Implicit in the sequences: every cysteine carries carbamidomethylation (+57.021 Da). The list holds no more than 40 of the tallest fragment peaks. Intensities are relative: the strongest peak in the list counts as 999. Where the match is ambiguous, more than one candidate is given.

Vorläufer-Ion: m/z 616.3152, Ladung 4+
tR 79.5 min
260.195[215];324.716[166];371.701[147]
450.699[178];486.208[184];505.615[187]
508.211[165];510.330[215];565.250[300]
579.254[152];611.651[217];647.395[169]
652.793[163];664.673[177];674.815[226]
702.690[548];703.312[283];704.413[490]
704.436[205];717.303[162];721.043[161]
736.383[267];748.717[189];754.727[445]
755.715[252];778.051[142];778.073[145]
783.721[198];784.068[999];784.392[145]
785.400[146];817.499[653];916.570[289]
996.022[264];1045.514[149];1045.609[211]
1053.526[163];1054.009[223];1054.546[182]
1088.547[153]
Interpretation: ISGVN[Deamidated]GTHICMVFEVLGHHLLK
Estimated confidence: 0.90
Elemental formula: C110H176N30O30S2
Calculated mass: 2461.2610 Da
Error: -11.9 ppm
Matched intensity: 43%
Cleavages seen: 13 of 21
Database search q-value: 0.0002
Protein match: SRSF protein kinase 1 (SRPK1, Q96SB4)
Location: 153-174
Annotated peaks:
| m/z | ion |
|---|---|
| 260.195 | y2 |
| 510.330 | y4 |
| 611.651 | y15^3 |
| 647.395 | y5 |
| 702.690 | y18^3 |
| 704.413 | y6 |
| 754.727 | y20^3 |
| 783.721 | y21^3 |
| 817.499 | y7 |
| 916.570 | y8 |
| 996.022 | y17^2 |
| 1045.514 | b19^2 |
| 1045.609 | y9 |
| 1053.526 | y18^2 |

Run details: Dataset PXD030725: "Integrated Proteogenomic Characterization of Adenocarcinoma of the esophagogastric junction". Material from Homo sapiens was analysed. Recorded for this sample: material: esophagogastric junction tissue. Proteolytic enzyme: trypsin. Spectra from autoflex.